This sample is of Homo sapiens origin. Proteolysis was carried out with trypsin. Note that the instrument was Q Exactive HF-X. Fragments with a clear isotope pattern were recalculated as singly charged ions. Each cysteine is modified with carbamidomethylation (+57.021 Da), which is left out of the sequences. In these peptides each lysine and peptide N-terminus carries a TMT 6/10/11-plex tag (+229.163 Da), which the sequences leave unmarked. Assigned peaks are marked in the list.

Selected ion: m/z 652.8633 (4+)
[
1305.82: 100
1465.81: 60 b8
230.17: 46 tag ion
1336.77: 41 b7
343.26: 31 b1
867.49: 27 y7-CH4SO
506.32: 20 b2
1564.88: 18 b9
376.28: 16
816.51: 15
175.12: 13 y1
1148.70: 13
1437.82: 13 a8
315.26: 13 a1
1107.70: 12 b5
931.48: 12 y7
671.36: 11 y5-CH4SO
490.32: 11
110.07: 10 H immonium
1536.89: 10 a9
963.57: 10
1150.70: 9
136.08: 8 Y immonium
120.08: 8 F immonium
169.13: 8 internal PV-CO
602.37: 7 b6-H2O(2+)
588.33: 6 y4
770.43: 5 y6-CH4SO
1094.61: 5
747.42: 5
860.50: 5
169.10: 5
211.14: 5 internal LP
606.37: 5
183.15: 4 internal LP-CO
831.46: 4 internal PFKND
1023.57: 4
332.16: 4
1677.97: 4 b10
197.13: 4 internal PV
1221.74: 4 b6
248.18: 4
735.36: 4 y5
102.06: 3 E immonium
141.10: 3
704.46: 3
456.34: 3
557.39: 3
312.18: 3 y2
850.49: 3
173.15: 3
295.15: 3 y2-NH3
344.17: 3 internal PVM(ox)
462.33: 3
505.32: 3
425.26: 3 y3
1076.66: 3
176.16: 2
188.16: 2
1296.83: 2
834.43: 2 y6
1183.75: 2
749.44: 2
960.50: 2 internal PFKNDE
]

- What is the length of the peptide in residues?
  17 residues in total.

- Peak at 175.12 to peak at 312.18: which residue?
  The spacing comes out at 137.06. That corresponds to histidine (H), residue mass 137.06.

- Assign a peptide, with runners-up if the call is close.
  LYPFKNDEVLPVM(ox)YIHR [very strong]